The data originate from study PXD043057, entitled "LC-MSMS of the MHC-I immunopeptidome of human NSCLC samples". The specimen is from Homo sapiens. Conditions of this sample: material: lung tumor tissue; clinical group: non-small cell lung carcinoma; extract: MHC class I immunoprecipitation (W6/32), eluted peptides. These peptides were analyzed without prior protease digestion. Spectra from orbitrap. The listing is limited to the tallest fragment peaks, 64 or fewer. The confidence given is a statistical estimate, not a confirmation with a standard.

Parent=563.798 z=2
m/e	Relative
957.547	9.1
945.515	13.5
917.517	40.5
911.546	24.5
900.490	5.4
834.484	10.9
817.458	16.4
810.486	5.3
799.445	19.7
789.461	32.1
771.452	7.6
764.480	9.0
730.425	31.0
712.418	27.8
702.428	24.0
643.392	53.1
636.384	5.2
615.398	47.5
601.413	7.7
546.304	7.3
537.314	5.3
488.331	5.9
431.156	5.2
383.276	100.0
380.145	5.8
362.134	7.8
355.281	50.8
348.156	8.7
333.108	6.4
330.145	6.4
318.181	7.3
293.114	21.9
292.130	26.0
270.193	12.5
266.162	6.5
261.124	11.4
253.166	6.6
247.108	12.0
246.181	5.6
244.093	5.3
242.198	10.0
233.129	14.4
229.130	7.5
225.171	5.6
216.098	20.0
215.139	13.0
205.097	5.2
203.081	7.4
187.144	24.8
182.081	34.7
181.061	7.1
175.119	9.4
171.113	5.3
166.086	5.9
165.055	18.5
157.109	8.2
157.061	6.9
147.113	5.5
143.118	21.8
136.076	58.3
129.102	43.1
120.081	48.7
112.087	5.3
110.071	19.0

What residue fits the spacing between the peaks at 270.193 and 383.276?
The residue mass of leucine or isoleucine (L/I) is 113.084, which matches the gap of 113.083.

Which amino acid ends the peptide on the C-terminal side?
Tyrosine, Y.

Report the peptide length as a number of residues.
Length: 9 residues.

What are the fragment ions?
112.087 -> imm R-NH3 | 136.076 -> imm Y | 182.081 -> y1 | 216.098 -> internal-SQ | 233.129 -> internal-PY-CO | 242.198 -> a2 | 253.166 -> b2-NH3 | 261.124 -> internal-PY | 270.193 -> b2 | 292.130 -> y2-H2O | 293.114 -> y2-NH3 | 330.145 -> internal-PYS-H2O | 348.156 -> internal-PYS | 355.281 -> a3 | 380.145 -> y3-NH3 | 383.276 -> b3 | 615.398 -> a5 | 643.392 -> b5 | 702.428 -> a6 | 712.418 -> b6-H2O | 730.425 -> b6 | 789.461 -> a7 | 799.445 -> b7-H2O | 817.458 -> b7 | 917.517 -> a8 | 945.515 -> b8

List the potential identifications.
RIIPYSSQY [99%]

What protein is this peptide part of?
Folliculin (FLCN, Q8NFG4), residues 401 to 409.

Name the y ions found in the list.
y1.